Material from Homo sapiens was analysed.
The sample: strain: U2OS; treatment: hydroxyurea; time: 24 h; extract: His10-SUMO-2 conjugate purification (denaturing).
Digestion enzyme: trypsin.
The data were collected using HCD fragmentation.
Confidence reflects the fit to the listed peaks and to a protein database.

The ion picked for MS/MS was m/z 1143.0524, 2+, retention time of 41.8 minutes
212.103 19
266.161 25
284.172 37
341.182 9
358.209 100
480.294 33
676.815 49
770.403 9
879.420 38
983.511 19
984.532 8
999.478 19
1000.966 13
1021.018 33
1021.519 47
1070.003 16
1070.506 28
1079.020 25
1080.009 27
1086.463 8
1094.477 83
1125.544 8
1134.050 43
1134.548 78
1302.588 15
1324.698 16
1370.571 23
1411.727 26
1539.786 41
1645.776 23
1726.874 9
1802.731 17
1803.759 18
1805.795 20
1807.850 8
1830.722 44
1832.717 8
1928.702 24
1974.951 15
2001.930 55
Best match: EDVSESVGASGQRPVFC(+57.02)PVHK
Estimated probability: 90%
Mods: carbamidomethylation on C17 | Molecular formula: C97H153N29O33S | Precursor mass error: -0.2 ppm | From protein: E3 ubiquitin-protein ligase TRIM33 (TRIM33, Q9UPN9) | Position in protein: 260-280 | Measured neutral mass: 2284.090 Da
Fragment annotation:
y2	284.172
y4	480.294
y8	983.511
y11	1324.698
y12	1411.727
y14	1539.786
y14++	770.403
y19++	1021.018
b13	1302.588
b16	1645.776
b17	1805.795
b19	2001.930
b20++	1070.003
y2-H2O	266.161
precursor-H2O++	1134.050
precursor-NH3++	1134.548
y19++ M+1	1021.519
b20++ M+1	1070.506